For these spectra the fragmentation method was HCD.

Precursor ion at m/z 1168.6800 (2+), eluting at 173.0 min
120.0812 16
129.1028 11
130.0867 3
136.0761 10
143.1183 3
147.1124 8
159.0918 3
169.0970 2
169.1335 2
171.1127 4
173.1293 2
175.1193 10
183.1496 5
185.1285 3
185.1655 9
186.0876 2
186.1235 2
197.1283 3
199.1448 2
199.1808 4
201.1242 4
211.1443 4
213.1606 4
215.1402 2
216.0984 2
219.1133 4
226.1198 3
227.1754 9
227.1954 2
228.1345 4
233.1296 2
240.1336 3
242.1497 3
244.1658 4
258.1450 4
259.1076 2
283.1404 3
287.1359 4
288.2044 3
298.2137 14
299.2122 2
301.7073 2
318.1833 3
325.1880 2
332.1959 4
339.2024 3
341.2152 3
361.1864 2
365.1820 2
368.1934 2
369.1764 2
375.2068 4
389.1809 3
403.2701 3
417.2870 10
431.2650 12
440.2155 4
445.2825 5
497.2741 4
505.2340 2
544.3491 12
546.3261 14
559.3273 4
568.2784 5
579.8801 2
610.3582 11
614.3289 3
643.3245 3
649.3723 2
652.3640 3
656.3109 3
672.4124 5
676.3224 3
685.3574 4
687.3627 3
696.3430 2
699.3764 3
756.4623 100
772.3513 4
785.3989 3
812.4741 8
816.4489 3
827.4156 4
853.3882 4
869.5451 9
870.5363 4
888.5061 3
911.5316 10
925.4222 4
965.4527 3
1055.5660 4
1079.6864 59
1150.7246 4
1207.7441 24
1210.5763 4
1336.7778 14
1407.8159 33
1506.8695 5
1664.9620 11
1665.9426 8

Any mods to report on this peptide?
No, none.

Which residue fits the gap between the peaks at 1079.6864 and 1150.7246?
Peak-to-peak difference 71.0382; matches alanine (A), residue mass 71.0371.

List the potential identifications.
ILAFVQGTVAEGAPIIPISAQLK 0.99

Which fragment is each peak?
{"Imm-F": 120.0812, "y1-H2O": 129.1028, "y1-NH3": 130.0867, "internal-VA-CO": 143.1183, "y1": 147.1124, "internal-AP": 169.0970, "internal-VA": 171.1127, "internal-TV-CO": 173.1293, "internal-PI-CO": 183.1496, "internal-LA": 185.1285, "internal-QG": 186.0876, "a2": 199.1808, "internal-TV": 201.1242, "internal-PI": 211.1443, "internal-AF": 219.1133, "internal-GAP": 226.1198, "b2": 227.1754, "internal-VQ": 228.1345, "internal-GTV-H2O": 240.1336, "internal-QL": 242.1497, "internal-GTV": 258.1450, "internal-QGT": 287.1359, "b3": 298.2137, "internal-AFV": 318.1833, "internal-LAF": 332.1959, "internal-GAPI": 339.2024, "a4": 417.2870, "internal-LAFV": 431.2650, "b4": 445.2825, "internal-PISAQ": 497.2741, "b5": 544.3491, "y5": 546.3261, "internal-PISAQL": 610.3582, "b6": 672.4124, "y7": 756.4623, "b8-H2O": 812.4741, "y8": 869.5451, "y18-NH3++": 888.5061, "b9-H2O": 911.5316, "y10": 1079.6864, "y11": 1150.7246, "y12": 1207.7441, "y13": 1336.7778, "y14": 1407.8159, "y17": 1664.9620}

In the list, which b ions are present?
b2, b3, b4, b5 and b6.